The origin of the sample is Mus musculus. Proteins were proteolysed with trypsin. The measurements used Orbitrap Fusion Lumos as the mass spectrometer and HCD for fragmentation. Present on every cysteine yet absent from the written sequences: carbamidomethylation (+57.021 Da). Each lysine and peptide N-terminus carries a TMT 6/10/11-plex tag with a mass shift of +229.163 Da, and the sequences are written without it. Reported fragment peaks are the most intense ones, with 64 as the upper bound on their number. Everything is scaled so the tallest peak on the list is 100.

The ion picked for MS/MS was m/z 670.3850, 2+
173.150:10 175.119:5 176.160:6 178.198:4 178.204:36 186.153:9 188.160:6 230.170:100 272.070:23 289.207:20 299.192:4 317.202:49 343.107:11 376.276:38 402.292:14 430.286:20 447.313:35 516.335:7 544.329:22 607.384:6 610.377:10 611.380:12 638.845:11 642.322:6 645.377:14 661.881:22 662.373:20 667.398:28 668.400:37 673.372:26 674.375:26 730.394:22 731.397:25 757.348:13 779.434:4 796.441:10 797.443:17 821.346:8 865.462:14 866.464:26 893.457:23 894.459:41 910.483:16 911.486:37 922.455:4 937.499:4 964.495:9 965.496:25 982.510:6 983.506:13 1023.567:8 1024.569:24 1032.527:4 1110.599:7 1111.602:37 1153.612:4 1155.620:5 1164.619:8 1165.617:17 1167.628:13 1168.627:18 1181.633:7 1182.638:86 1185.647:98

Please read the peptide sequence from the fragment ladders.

The precursor's neutral mass is 1338.755 Da, given m/z 670.3850 and charge 2+.

y ladder from the C-terminus, baseline water + proton = 19.018:
y1 376.276: +357.258 = K(+229.16)
y2 447.313: +71.037 = A
y3 610.377: +163.064 = Y
y4 667.398: +57.021 = G
y5 796.441: +129.043 = E
y6 910.483: +114.042 = N
y7 1023.567: +113.084 = L/I
The last y ion falls 316.20 short of MH+, which corresponds to S with the terminal +229.16

The b-ion series, read from the N-terminus, with a start of 1.007 (one proton):
b1 317.202: +316.195 = S with the terminal +229.16
b2 430.286: +113.084 = L/I
b3 544.329: +114.043 = N
b4 673.372: +129.043 = E
b5 730.394: +57.022 = G
b6 893.457: +163.063 = Y
b7 964.495: +71.038 = A
Remainder from the last b ion to MH+ minus water: 357.26 = K(+229.16)

Result: SLNEGYAK, 1338.755 Da (calculated). Telling L from I takes more than these masses.

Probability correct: 0.99
Peak identities: 230.170 = cleaved tag | 289.207 = a1 | 317.202 = b1 | 376.276 = y1 | 402.292 = a2 | 430.286 = b2 | 447.313 = y2 | 516.335 = a3 | 544.329 = b3 | 610.377 = y3 | 645.377 = a4 | 667.398 = y4 | 673.372 = b4 | 730.394 = b5 | 796.441 = y5 | 865.462 = a6 | 893.457 = b6 | 910.483 = y6 | 964.495 = b7 | 1023.567 = y7